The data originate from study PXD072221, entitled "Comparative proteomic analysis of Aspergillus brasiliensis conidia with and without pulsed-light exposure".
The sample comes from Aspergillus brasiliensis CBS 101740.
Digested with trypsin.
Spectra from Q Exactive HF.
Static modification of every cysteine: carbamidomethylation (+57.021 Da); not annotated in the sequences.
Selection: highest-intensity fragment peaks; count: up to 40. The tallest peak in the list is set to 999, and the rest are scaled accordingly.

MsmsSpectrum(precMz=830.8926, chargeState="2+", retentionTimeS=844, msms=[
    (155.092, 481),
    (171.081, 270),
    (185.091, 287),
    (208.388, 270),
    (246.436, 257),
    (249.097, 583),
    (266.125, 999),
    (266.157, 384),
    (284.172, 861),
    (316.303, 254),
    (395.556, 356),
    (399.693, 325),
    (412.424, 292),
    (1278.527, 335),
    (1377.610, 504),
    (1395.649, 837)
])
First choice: HQTTYNE(me)M(ox)TAAVHK (prob. 35%)
Observed mass: 1659.771 Da
Fragment annotation:
- b2, 266.125
- y2, 284.172
- y12, 1395.649
- b2-NH3, 249.097
- b12, 1377.610
- b11, 1278.527